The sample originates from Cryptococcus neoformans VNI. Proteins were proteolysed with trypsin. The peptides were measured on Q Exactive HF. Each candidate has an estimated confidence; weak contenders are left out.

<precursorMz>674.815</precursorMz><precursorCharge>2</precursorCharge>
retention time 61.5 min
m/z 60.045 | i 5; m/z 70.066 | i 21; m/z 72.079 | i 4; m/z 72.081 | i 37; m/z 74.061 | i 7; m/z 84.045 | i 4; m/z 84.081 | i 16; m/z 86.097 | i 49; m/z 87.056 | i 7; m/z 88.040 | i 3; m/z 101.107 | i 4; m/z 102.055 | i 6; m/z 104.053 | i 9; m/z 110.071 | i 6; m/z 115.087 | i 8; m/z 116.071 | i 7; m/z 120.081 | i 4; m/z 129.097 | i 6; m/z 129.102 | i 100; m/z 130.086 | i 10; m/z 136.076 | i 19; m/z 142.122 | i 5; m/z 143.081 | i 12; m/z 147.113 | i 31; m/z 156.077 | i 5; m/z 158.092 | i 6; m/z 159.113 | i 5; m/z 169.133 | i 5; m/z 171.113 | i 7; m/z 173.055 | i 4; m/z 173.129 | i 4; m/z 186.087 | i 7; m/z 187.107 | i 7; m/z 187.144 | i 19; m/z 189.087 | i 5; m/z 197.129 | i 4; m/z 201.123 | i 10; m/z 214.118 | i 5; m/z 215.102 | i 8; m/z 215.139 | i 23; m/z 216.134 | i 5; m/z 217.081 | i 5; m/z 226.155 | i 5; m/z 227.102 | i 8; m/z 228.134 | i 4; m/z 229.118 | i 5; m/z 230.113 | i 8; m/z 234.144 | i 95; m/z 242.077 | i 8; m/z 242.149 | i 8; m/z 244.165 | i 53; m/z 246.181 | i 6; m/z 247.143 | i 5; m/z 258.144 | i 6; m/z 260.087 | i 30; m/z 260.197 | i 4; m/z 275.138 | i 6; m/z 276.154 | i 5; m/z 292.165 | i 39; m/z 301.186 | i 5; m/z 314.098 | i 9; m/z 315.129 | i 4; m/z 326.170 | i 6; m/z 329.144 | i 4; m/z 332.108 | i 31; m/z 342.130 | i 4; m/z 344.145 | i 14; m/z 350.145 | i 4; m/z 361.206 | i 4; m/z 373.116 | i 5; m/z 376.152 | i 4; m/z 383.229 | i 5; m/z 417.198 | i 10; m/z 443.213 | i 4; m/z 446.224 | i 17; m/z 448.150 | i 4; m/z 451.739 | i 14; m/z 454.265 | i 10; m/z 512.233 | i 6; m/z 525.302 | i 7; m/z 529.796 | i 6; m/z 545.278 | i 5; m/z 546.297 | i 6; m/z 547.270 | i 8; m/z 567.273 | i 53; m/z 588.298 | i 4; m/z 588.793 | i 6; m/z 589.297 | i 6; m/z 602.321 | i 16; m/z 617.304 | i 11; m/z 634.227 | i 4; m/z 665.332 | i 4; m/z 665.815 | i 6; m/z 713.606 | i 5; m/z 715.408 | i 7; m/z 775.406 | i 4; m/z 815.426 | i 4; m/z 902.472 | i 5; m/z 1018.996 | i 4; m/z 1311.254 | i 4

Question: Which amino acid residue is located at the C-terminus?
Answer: Lysine, symbol K.

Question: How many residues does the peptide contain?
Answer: 12 residues in total.

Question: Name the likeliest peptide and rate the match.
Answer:
1) DGSMGWLRPDSK | 90%

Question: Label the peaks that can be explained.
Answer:
immonium S 60.045
immonium P 70.066
immonium K-NH3 84.081
immonium L/I 86.097
a1 88.040
immonium K 101.107
immonium M 104.053
y1-H2O 129.102
y1-NH3 130.086
y1 147.113
b2 173.055
y2-H2O 216.134
y2 234.144
b3-H2O 242.077
b3 260.087
b4-H2O 373.116
y4 446.224
b5 448.150
y9^2+ 545.278
y10^2+ 588.793
y10^2+ iso1 589.297
y5 602.321
y11^2+ 617.304
b6 634.227
prec-H2O^2+ 665.815
y6 715.408

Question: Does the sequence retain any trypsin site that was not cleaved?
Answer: None were missed.

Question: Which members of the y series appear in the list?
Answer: y1, y2, y4, y5, y6, y9, y10 and y11.

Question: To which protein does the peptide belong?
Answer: S-adenosylmethionine synthase (CNAG_00418, J9VGS7), residues 171 to 182.

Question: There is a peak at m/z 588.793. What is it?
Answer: The identity of the m/z 588.793 peak is y10^2+: the last 10 residues (SMGWLRPDSK), charge 2+.